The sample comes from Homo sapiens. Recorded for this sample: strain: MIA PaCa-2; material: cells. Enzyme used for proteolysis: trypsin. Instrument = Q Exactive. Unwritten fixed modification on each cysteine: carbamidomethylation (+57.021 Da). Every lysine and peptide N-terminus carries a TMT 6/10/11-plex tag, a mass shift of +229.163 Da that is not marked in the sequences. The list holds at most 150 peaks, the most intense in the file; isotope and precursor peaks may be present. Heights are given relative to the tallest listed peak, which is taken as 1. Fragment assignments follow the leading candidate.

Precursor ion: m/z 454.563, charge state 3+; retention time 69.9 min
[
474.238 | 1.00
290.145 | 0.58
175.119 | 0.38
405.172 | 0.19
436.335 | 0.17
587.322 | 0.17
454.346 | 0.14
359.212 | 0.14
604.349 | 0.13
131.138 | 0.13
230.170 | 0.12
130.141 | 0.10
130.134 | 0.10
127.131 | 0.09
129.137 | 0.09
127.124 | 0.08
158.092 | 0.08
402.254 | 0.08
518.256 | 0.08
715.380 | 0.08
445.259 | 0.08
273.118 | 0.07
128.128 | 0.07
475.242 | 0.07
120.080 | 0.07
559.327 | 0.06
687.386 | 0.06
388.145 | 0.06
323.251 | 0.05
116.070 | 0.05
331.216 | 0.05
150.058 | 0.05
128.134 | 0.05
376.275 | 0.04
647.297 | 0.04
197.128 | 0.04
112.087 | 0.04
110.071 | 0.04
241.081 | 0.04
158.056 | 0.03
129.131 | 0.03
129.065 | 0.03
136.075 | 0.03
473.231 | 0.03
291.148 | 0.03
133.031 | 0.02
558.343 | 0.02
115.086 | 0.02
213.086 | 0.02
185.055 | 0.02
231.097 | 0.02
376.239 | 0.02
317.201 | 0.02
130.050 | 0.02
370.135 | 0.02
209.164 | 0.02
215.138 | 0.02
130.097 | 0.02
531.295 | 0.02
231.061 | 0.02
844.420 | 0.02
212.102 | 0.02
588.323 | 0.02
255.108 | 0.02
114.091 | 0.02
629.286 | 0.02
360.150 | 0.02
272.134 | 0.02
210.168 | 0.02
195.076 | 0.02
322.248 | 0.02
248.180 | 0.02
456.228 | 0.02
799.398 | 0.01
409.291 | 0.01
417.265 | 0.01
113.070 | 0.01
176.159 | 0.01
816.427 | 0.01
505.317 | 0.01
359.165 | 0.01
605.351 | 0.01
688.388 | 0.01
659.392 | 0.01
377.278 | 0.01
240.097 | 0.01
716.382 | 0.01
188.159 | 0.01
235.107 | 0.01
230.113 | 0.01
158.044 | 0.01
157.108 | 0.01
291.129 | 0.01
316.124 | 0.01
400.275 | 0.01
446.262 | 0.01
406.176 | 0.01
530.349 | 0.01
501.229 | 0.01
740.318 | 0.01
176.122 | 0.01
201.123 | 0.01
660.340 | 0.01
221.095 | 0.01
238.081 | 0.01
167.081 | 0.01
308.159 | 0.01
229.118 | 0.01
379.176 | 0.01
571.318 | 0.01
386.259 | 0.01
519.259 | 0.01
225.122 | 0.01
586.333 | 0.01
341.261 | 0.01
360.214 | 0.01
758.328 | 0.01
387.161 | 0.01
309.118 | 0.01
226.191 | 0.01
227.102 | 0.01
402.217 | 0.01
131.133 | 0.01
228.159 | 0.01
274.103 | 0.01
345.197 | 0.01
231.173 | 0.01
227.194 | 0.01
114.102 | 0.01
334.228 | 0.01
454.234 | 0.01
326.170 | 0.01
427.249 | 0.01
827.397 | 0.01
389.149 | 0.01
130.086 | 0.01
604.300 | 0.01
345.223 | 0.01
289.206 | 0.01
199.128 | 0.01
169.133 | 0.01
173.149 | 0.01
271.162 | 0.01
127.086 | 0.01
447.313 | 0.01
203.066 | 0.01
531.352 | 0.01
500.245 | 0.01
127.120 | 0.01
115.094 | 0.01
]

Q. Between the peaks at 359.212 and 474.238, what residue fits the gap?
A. Here the gap is 115.026, a match for aspartate (D) with its residue mass of 115.027.

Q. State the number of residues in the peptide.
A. 9 residues.

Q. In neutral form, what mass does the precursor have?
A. 1360.667 Da, found by subtracting 1.00728 from the m/z and multiplying the difference by 3.

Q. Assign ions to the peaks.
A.
175.119,y1 +R
290.145,y2 +D
405.172,y3 +N[+0.9840]
518.256,y4 +L
647.297,y5 +E
359.212,b1 +E
474.238,b2 +D
587.322,b3 +L
715.380,b4 +Q
844.420,b5 +E
157.108,y1-H2O
158.092,y1-NH3
272.134,y2-H2O
273.118,y2-NH3
387.161,y3-H2O
388.145,y3-NH3
500.245,y4-H2O
501.229,y4-NH3
629.286,y5-H2O
758.328,y6-NH3
379.176,y6-H2O^2
456.228,b2-H2O
827.397,b5-NH3
331.216,a1
559.327,a3
687.386,a4
816.427,a5
201.123,int. DL-CO
203.066,int. N[+0.9840]D-CO
229.118,int. DL
231.061,int. N[+0.9840]D
112.087,imm(R-NH3)
230.170,whole tag
127.120,reporter
127.124,reporter
127.131,reporter
128.128,reporter
128.134,reporter
129.131,reporter
129.137,reporter
130.134,reporter
130.141,reporter
131.133,reporter
131.138,reporter
176.122,y1+i
231.173,whole tag+i
291.148,y2+i
360.214,b1+i
389.149,y3-NH3+i
406.176,y3+i
475.242,b2+i
519.259,y4+i
588.323,b3+i
688.388,a4+i
716.382,b4+i

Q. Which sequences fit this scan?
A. EDLQELN[+0.9840]DR (prob. 99%)